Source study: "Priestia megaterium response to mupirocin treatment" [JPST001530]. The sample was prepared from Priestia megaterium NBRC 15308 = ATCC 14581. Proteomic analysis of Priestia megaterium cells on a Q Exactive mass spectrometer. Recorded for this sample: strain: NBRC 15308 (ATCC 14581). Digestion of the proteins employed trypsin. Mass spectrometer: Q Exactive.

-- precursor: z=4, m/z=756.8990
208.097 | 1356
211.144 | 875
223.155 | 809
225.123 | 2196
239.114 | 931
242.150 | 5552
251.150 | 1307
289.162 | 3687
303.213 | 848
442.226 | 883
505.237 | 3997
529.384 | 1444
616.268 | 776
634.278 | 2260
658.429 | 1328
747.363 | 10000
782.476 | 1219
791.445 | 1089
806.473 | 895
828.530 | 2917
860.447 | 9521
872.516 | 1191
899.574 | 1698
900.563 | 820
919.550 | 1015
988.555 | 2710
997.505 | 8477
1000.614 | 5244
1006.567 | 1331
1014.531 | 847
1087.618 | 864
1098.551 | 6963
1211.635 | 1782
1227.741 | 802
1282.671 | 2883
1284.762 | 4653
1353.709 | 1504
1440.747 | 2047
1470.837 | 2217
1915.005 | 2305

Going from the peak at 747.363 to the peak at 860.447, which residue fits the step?
The spacing comes out at 113.084. That corresponds to leucine or isoleucine (L/I), residue mass 113.084.

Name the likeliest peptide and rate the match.
KVIDVNLHSVYNTTSAALTHLLESEGGR (firm)

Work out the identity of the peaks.
289.162 is y3+, 505.237 is y5+, 634.278 is y6+, 747.363 is y7+, 860.447 is y8+, 997.505 is y9+, 1098.551 is y10+, 1211.635 is y11+, 1282.671 is y12+, 1353.709 is y13+, 1440.747 is y14+, 782.476 is b7+, 1006.567 is b9+, 1014.531 is b19++, 616.268 is y6-H2O+, 211.144 is b2-NH3+, 988.555 is b9-H2O+, 1087.618 is b10-H2O+, 223.155 is int. LH-CO, 239.114 is int. TH, 251.150 is int. LH, 442.226 is int. IDVN

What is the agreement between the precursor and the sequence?
Compared with the calculated m/z (756.8992), the error amounts to -0.2 ppm.